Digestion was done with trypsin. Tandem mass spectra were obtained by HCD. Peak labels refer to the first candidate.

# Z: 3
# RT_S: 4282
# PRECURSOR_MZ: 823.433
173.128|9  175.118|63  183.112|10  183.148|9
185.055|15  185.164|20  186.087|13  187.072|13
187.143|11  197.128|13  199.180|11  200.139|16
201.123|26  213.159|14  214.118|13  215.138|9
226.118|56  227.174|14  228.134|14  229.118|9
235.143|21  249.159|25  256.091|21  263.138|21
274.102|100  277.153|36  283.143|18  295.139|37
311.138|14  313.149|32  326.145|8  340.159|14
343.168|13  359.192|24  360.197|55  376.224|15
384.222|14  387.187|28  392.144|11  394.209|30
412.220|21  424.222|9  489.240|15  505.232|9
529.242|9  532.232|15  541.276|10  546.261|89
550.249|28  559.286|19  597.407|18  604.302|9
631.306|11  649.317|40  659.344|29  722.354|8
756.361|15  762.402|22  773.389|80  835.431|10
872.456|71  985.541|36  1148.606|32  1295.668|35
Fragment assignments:
y1 +R: 175.118
y3 +GQ: 360.197
y4 +E: 489.240
y5 +G: 546.261
y6 +I: 659.344
y7 +N: 773.389
y8 +V: 872.456
y9 +L: 985.541
y10 +Y: 1148.606
y11 +F: 1295.668
b3 +TGD: 274.102
b4 +I: 387.187
b5 +Y: 550.249
b6 +V: 649.317
b7 +I: 762.402
y3-NH3: 343.168
y7-NH3: 756.361
b3-H2O: 256.091
b6-H2O: 631.306
a4: 359.192
internal-VI-CO: 185.164
internal-GQ: 186.087
internal-GE: 187.072
internal-NI-CO: 200.139
internal-DI-CO: 201.123
internal-VI: 213.159
internal-VN: 214.118
internal-PAG: 226.118
internal-NI: 228.134
internal-DI: 229.118
internal-YV-CO: 235.143
internal-IY-CO: 249.159
internal-YV: 263.138
internal-IY: 277.153
internal-FY-CO: 283.143
internal-FY: 311.138
internal-PAGS: 313.149
internal-IYV: 376.224
internal-VNIG: 384.222
internal-PAGSV: 412.220
internal-FYL: 424.222
internal-PAGSVF: 559.286
Likeliest peptide: TGDIYVIPAGSVFYLVNIGEGQR [very strong]
Molecular formula: C113H174N28O34; Calculated monoisotopic mass: 2467.2747 Da; Bond coverage: 15 of 22; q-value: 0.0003; Observed mass: 2467.277 Da